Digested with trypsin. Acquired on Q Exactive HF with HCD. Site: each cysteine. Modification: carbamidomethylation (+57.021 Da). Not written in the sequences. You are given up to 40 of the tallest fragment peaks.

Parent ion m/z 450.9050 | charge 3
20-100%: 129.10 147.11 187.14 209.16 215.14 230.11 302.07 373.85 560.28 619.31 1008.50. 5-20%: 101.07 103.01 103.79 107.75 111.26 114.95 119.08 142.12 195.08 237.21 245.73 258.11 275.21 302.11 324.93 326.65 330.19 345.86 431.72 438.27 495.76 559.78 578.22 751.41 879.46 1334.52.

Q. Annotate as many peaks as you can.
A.
* 187.14 = a2
* 230.11 = int(TQ)
* 619.31 = y10++
* 147.11 = y1
* 560.28 = y9-NH3++
* 1008.50 = y8
* 129.10 = y1-H2O
* 215.14 = b2
* 559.78 = y9-H2O++
* 438.27 = y3
* 879.46 = y7
* 751.41 = y6
* 431.72 = y7-NH3++
* 275.21 = y2
* 101.07 = Q immonium
* 495.76 = y8-H2O++
* 258.11 = int(QE)

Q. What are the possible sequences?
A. ITQEQANQYKK (high)